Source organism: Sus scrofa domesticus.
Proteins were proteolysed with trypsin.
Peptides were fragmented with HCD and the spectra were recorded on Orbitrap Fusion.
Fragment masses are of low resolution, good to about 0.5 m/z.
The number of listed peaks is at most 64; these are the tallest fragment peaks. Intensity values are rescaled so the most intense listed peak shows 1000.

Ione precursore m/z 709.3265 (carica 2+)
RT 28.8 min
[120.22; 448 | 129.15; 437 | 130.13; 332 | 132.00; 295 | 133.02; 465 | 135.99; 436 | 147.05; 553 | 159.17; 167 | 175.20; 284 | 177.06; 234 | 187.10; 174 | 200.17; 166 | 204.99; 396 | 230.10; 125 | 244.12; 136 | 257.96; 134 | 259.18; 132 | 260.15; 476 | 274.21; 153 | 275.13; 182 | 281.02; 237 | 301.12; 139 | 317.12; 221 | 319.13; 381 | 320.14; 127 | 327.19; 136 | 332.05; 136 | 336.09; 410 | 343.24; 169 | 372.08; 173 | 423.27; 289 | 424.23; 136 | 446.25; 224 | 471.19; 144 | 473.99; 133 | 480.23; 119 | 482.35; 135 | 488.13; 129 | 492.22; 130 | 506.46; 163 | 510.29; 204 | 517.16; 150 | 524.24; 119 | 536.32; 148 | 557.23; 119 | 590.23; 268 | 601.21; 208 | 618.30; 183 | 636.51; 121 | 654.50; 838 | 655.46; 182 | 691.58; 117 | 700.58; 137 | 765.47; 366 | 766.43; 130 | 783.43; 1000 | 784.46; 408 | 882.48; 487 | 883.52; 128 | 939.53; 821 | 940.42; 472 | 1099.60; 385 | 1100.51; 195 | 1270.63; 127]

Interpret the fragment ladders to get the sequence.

Precursor m/z 709.3265 at 2+ works out to 1416.638 Da neutral mass.

y series, read from the C-terminus, beginning at water plus a proton (19.018):
y1 147.05: +128.03 = K/Q
y2 260.15: +113.10 = L/I
y3 423.27: +163.12 = Y
y4 510.29: +87.02 = S
y6 654.50: +144.21 = a gap, perhaps G + S
y7 783.43: +128.93 = E
y8 882.48: +99.05 = V
y9 939.53: +57.05 = G
y10 1099.60: +160.07 = C(+57.02)
y12 1270.63: +171.03 = a gap, perhaps G + N
From the last y ion up to MH+: 147.02 = F

The b ions, taken from the N-terminus, build up from a proton (1.007):
b2 204.99: +203.98 = a gap, perhaps F + G, or G + M(+15.99)
b3 319.13: +114.14 = N
b5 536.32: +217.19 = a gap, perhaps C(+57.02) + G

Between the cleavages of b 204.99 and y 1270.63, by the precursor mass: 56.97 = G

What the steps support is FGNC(+57.02)GVE[144.21 Da]SYL(K/Q); they leave the rest open. Any L could be I.

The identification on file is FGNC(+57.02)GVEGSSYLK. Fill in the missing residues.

144.21 Da is GS, whose residues add up to 144.053.
The whole peptide comes to 1416.634 Da, against 1416.638 measured.

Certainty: 0.99
Interpreted peaks: 147.05 y1, 260.15 y2, 423.27 y3, 510.29 y4, 654.50 y6, 783.43 y7, 882.48 y8, 939.53 y9, 1099.60 y10, 1270.63 y12, 204.99 b2, 319.13 b3, 536.32 b5, 129.15 y1-H2O, 187.10 b2-H2O, 301.12 b3-H2O, 618.30 b6-NH3, 177.06 a2, 700.58 prec-H2O++, 135.99 immonium Y, 655.46 y6 iso1, 784.46 y7 iso1, 883.52 y8 iso1, 940.42 y9 iso1, 1100.51 y10 iso1